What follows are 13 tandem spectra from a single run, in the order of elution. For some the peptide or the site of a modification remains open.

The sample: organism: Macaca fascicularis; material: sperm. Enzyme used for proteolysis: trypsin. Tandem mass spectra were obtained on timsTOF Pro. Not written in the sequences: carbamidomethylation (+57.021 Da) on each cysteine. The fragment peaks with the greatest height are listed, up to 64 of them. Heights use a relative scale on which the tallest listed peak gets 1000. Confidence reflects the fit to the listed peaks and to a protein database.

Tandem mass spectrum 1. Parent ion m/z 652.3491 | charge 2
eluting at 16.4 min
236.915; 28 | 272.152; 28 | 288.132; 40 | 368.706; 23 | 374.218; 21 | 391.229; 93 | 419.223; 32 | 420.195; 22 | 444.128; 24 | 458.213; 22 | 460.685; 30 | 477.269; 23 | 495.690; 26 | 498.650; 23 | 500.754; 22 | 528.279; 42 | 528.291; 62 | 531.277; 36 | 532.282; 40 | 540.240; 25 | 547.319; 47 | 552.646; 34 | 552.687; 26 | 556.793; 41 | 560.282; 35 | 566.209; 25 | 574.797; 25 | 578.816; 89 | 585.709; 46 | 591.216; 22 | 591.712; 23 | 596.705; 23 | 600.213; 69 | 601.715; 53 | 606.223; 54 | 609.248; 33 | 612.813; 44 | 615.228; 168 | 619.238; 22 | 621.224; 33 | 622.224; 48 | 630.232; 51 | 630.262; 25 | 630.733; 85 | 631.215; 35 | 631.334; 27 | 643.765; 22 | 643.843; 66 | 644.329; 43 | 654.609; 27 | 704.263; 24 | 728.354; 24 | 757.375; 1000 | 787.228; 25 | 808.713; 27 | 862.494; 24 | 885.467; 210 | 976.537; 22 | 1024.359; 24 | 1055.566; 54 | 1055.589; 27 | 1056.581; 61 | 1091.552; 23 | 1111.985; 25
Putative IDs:
1. FTGLKPEQVER, probability 0.60
Ions assigned: 757.375 is y6+; 885.467 is y7+; 391.229 is a4+; 578.816 is y10++; 643.843 is prec-NH3++; 528.291 is y9++; 547.319 is b5+; 288.132 is b3-H2O+; 531.277 is y4+; 419.223 is b4+; 1055.589 is y9+

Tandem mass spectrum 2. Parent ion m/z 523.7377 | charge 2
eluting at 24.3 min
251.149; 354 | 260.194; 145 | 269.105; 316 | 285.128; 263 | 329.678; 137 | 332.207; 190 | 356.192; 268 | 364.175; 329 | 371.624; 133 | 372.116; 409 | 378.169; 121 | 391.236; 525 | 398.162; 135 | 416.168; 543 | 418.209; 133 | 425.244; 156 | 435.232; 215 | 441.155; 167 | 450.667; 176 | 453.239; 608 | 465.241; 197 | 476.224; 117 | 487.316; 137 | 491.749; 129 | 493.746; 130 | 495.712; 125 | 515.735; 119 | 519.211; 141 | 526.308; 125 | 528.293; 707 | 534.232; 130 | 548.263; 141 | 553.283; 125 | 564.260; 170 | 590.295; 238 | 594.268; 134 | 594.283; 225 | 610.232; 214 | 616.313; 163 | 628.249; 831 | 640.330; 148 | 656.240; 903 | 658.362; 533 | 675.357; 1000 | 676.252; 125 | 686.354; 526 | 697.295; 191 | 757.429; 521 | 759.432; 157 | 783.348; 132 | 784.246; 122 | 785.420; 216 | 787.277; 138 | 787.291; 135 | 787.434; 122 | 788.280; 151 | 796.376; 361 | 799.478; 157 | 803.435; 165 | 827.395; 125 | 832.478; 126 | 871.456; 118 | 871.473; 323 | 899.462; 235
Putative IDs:
1. E[Dehydrated]EMFHMLK, probability 0.45
2. EE[Dehydrated]MFHMLK, probability 0.40
Localization is not certain.
Ions assigned (best match): 675.357 is y5+; 656.240 is b5+; 628.249 is a5+; 528.293 is y4+; 416.168 is MFH internal; 391.236 is y3+; 372.116 is b3+; 260.194 is y2+; 329.678 is y5-NH3++; 787.291 is b6+

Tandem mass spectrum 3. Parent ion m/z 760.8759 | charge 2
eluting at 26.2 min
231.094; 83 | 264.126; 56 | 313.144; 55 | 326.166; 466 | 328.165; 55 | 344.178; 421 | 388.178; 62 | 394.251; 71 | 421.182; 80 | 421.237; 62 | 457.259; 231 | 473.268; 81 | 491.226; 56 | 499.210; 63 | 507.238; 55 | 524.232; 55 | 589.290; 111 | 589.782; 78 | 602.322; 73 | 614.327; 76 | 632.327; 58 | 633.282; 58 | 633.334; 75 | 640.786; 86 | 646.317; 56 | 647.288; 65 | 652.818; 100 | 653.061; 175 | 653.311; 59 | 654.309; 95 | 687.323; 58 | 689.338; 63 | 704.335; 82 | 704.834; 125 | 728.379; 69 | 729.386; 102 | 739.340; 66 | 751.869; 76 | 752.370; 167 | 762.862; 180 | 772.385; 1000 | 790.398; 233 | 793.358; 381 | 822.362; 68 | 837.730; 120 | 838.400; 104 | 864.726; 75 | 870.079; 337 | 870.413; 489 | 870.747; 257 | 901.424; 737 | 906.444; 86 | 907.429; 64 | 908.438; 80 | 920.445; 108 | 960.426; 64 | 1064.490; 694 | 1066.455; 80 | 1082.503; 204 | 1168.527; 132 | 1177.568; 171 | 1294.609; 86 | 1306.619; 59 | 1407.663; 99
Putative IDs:
1. ITEIYEGT[Dehydrated]SEIQR, probability 0.30
2. ITEIYEGTS[Dehydrated]EIQR, probability 0.30
3. ITEIYEGTSE[Dehydrated]IQR, probability 0.20
4. ITEIYE[Dehydrated]GTSEIQR, probability 0.10
Localization is not certain.
Ions assigned (best match): 772.385 is y7+; 901.424 is y8+; 1064.490 is y9+; 326.166 is b3-H2O+; 344.178 is b3+; 457.259 is b4+; 1177.568 is y10+; 752.370 is prec-NH3++; 704.834 is y12++ isotope; 589.290 is y10++; 1407.663 is y12+; 231.094 is TE internal; 704.335 is y12++; 614.327 is y5-H2O+; 751.869 is prec-H2O++; 602.322 is b5-H2O+; 1306.619 is y11+; 632.327 is y5+; 507.238 is TEIY internal; 524.232 is y9-NH3++

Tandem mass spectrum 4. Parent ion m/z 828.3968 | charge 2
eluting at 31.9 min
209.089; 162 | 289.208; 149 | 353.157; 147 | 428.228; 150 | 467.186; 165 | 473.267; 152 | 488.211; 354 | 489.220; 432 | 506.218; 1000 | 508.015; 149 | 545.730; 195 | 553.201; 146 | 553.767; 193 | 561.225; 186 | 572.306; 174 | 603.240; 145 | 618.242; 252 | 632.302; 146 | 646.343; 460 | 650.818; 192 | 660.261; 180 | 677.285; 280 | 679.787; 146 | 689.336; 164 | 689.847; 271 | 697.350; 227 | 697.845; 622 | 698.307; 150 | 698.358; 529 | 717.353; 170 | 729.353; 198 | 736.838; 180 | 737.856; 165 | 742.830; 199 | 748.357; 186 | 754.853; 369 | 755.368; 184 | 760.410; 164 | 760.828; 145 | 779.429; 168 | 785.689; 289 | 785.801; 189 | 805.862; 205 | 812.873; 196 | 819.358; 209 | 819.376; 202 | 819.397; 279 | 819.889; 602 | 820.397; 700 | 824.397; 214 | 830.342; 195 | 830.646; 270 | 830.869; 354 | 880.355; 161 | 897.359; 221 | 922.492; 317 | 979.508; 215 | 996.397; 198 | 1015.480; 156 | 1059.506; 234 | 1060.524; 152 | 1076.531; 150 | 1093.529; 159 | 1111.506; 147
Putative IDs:
1. FDKDGNGYISAAELR, probability 0.70
Ions assigned: 506.218 is b4+; 820.397 is prec-NH3++ isotope; 819.889 is prec-NH3++; 646.343 is y6+; 754.853 is y14++; 488.211 is b4-H2O+; 922.492 is y8+; 677.285 is b6+; 819.397 is prec-H2O++; 697.350 is y13++; 897.359 is b8+; 979.508 is y9+; 660.261 is b6-NH3+; 1076.531 is y10-NH3+

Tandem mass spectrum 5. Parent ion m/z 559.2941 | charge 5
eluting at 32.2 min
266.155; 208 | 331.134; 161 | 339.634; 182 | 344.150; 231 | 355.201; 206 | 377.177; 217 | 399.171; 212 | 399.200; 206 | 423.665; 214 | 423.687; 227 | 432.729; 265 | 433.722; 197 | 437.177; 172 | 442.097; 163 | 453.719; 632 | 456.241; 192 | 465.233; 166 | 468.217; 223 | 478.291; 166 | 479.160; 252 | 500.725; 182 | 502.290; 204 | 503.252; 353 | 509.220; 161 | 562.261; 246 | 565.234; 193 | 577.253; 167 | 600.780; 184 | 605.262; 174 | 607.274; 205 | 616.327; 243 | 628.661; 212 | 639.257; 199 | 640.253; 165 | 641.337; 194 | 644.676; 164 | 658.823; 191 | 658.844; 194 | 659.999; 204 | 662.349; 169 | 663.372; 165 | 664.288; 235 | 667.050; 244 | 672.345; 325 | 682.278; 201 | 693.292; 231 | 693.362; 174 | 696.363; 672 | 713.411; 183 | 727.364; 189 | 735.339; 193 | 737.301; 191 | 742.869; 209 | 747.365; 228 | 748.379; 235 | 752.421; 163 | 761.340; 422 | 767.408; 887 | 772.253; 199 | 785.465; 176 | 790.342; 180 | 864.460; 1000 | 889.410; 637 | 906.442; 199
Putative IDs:
1. PGPGSHEVQQVTVHKPHIPAFTMGIK, probability 0.60
Ions assigned: 864.460 is y8+; 767.408 is y7+; 696.363 is y6+; 889.410 is b9+; 761.340 is b8+; 432.729 is y8++; 266.155 is y5-H2O++; 658.823 is b13++; 727.364 is b14++; 600.780 is b12-NH3++; 500.725 is b10-NH3++

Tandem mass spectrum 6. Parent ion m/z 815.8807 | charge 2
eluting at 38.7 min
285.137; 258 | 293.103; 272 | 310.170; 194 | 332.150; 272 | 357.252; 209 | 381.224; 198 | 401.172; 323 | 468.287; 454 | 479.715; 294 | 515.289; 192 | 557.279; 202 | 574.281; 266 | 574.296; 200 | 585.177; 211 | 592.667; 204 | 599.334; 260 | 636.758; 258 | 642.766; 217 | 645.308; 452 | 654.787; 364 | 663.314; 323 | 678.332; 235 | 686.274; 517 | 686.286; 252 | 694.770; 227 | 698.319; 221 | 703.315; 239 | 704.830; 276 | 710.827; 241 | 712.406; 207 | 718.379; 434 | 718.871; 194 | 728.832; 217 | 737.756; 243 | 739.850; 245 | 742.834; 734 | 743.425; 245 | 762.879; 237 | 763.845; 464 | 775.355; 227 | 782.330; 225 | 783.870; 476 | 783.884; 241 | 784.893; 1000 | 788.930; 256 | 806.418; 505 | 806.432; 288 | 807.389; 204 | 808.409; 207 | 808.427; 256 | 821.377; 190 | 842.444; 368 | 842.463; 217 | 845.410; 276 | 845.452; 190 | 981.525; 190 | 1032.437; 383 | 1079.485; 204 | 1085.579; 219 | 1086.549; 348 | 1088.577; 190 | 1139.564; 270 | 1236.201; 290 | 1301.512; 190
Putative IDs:
1. NVEM[Oxidation]YHEIMHALK, probability 0.50
Ions assigned: 742.834 is b12++; 468.287 is y4+; 1032.437 is b8+; 599.334 is y5+; 686.286 is b11++; 783.884 is prec-CH4SO++; 712.406 is y6+; 807.389 is prec-NH3++

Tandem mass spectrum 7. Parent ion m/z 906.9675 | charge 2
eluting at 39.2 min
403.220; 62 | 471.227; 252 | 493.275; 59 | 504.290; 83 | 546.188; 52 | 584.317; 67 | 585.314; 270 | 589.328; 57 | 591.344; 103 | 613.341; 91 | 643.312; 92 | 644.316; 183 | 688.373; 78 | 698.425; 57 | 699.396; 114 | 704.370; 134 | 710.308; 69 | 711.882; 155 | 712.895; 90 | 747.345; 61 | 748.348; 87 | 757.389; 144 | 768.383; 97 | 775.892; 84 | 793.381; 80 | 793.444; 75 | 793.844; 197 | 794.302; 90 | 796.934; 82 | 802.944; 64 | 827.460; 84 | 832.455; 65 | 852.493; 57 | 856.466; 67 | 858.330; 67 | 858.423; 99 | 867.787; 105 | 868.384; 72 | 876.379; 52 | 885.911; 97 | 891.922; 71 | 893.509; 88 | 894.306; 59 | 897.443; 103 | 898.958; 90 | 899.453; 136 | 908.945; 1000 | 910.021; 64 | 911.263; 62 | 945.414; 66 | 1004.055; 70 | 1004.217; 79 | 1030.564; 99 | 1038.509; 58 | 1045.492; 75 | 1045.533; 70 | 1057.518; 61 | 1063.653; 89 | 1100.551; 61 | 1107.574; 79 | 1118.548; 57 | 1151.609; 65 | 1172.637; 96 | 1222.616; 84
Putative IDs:
1. GYHLLLASTTLQPDQR, probability 0.50
Ions assigned: 471.227 is b4+; 643.312 is y5+; 796.934 is y14++; 1045.533 is y9+; 584.317 is b5+

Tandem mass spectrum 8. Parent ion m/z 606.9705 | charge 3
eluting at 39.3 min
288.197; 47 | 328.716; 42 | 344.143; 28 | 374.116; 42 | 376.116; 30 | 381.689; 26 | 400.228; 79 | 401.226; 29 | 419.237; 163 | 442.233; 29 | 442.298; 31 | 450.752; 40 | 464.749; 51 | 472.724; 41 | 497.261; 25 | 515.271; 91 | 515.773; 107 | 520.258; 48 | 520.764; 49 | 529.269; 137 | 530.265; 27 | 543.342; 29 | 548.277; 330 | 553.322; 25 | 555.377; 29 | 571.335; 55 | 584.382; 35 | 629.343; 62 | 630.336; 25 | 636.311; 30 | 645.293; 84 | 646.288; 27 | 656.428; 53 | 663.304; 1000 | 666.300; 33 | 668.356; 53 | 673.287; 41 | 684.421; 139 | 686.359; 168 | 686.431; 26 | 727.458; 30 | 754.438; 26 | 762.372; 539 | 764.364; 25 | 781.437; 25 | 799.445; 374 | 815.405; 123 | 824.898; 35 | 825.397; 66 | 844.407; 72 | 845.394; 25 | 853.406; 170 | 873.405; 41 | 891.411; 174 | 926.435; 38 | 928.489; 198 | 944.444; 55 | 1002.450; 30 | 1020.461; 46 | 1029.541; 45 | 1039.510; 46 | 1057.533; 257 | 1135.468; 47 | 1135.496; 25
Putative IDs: unassigned

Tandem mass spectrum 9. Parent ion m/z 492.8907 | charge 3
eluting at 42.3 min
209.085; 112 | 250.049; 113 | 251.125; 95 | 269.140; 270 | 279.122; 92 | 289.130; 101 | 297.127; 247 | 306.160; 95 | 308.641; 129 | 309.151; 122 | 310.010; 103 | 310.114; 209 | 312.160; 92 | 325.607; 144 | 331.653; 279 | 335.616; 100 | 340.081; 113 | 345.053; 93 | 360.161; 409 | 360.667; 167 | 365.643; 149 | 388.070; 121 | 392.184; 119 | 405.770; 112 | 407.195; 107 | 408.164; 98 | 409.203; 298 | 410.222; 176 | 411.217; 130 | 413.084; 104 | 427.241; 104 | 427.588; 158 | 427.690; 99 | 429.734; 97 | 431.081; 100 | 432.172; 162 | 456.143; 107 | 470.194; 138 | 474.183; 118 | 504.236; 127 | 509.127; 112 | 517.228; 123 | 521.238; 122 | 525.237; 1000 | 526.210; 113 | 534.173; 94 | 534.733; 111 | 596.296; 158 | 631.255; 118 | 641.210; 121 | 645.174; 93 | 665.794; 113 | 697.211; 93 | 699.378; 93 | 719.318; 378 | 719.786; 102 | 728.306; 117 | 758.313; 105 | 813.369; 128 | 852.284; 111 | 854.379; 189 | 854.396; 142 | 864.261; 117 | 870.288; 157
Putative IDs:
1. QWID[Dehydrated]HGYWFDK, probability 0.45
Ions assigned: 525.237 is b4+; 360.161 is b6++; 719.318 is b6+; 409.203 is y3+; 331.653 is b5++; 297.127 is b2-H2O+; 410.222 is b3-H2O+; 392.184 is y3-NH3+; 526.210 is b8-NH3++; 665.794 is y10-H2O++; 534.733 is b8++

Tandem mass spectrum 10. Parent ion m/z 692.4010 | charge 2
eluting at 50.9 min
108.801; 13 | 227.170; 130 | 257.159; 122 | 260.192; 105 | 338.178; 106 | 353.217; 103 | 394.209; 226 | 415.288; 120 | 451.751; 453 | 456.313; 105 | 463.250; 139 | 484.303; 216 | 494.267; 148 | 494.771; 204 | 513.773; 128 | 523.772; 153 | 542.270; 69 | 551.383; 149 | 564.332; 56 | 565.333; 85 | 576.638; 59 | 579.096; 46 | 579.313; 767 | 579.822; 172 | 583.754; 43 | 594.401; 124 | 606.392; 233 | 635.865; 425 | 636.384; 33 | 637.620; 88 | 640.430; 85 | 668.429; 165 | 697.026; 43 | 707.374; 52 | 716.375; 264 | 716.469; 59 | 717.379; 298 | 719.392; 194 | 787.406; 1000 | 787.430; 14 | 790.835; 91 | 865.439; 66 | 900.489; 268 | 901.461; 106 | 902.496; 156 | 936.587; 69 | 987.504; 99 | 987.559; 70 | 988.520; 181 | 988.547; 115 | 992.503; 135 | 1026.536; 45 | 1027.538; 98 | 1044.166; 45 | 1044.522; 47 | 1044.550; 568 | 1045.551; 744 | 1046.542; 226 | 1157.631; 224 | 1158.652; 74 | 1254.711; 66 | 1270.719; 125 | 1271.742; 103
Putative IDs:
1. ILLGSLAHQIYR, probability 0.99
Ions assigned: 579.313 is y4+; 1045.551 is y9+ isotope; 1044.550 is y9+; 635.865 is y11++; 900.489 is y7+; 716.375 is y5+; 394.209 is y6++; 1157.631 is y10+; 484.303 is b5+; 668.429 is b7+; 494.267 is y8++; 227.170 is b2+; 513.773 is y9-H2O++; 1270.719 is y11+; 338.178 is y2+; 456.313 is a5+; 1027.538 is y9-NH3+; 640.430 is a7+; 542.270 is HQIY internal; 1026.536 is y9-H2O+; 787.430 is y6+

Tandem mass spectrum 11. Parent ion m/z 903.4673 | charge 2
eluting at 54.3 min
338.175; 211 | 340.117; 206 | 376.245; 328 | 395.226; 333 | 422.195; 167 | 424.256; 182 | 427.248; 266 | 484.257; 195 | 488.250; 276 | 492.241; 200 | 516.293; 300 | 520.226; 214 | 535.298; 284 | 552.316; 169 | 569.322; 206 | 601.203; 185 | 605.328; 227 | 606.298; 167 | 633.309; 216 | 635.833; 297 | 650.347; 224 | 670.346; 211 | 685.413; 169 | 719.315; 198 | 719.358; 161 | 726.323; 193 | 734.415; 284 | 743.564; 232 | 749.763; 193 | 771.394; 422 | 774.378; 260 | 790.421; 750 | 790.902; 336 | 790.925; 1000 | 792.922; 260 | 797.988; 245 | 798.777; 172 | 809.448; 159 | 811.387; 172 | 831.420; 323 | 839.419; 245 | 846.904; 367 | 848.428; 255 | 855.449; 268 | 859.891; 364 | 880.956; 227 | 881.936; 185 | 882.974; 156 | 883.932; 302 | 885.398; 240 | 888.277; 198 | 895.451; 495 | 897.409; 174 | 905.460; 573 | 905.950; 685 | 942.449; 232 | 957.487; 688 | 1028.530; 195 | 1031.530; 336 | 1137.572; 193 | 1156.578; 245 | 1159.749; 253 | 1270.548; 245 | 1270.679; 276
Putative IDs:
1. PEPVNLQASVTASHDLK, probability 0.75
Ions assigned: 790.925 is y15++ isotope; 790.421 is y15++; 957.487 is y9+; 771.394 is y7+; 831.420 is b8-H2O+; 1156.578 is y11+; 650.347 is b6+; 670.346 is y6+; 1028.530 is y10+

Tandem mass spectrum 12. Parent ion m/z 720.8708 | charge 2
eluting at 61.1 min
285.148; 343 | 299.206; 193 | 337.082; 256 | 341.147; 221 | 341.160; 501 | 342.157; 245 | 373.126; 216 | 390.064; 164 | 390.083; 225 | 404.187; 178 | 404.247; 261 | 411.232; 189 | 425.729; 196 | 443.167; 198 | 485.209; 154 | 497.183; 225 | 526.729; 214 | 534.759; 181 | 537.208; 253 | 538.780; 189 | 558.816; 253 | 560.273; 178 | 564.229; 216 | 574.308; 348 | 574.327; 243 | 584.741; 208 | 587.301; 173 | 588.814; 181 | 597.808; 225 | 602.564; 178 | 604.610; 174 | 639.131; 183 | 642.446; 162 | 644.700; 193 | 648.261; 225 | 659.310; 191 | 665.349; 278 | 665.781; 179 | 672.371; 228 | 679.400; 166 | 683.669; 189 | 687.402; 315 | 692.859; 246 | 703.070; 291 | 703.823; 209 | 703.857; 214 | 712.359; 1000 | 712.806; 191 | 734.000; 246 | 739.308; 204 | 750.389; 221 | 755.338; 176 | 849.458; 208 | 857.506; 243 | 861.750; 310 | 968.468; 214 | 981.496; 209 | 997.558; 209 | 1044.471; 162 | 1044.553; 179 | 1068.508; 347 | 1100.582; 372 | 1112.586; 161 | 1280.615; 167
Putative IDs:
1. N[Ammonia-loss]PFGNAGLLLGEAGK, probability 0.35
2. NPFGN[Ammonia-loss]AGLLLGEAGK, probability 0.05
Localization is not certain.
Ions assigned (best match): 712.359 is prec-NH3++; 687.402 is y7+; 574.327 is y6+; 857.506 is y9+; 672.371 is y14++

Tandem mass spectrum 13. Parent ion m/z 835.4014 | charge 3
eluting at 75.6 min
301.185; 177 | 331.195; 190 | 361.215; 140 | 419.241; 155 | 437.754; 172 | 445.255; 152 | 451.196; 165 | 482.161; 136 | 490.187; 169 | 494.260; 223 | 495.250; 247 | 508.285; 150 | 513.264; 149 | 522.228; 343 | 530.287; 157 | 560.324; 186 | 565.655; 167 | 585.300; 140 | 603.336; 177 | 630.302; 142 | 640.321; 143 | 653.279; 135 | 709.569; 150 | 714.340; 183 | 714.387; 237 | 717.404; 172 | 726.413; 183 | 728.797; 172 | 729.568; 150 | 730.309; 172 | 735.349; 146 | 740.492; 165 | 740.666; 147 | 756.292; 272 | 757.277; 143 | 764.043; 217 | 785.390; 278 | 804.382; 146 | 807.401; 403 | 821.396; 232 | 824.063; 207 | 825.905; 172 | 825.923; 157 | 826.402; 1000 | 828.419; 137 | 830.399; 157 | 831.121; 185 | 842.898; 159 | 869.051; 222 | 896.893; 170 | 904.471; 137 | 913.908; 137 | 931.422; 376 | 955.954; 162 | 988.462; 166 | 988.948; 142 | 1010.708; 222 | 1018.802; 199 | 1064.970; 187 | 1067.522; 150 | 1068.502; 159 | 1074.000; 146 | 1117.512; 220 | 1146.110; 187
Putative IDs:
1. TAVSK[Carbamyl]IASEMAHEAVELTAAEM[Oxidation]R, probability 0.30
Ions assigned: 807.401 is y7+; 931.422 is y17++; 522.228 is y4+; 451.196 is y3+; 530.287 is b5+; 513.264 is b5-NH3+; 735.349 is b14++